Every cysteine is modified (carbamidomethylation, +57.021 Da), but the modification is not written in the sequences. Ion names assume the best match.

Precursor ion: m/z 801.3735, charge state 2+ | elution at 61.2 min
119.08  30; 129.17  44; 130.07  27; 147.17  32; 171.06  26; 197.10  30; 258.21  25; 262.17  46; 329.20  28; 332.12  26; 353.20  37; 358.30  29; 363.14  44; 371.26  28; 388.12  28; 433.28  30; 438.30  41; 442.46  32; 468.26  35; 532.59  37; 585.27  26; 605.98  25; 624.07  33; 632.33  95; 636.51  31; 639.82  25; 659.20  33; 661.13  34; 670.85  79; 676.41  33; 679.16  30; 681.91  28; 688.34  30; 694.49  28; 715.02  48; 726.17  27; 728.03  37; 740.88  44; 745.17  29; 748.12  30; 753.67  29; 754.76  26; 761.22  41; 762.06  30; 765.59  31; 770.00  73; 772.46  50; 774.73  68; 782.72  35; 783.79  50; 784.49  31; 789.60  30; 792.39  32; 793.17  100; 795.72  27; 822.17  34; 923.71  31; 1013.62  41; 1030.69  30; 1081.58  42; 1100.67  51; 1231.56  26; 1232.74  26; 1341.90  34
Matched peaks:
147.17 y(1) +K
262.17 y(2) +D
363.14 y(3) +T
636.51 y(6) +SSV
1013.62 y(9) +YVD
1100.67 y(10) +S
1231.56 y(11) +M
258.21 b(2) +EQ
371.26 b(3) +I
129.17 y(1)-H2O
353.20 b(3)-H2O
792.39 p-H2O++
Ranking:
  EQIMSYVDSSVTDK: near certain, 99%
Theoretical neutral mass: 1600.7291 Da
Intensity explained: 18%
Bond coverage: 8 of 13
Species: Toxoplasma gondii
Residues whose order the peaks leave open: E1-Q2, Y6-D8, S9-V11

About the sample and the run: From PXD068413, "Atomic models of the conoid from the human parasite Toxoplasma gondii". Source organism: Toxoplasma gondii. Enzymatic digestion was performed using trypsin. Spectra from Orbitrap Eclipse. Low-resolution MS/MS; allow 0.5 m/z on fragment masses.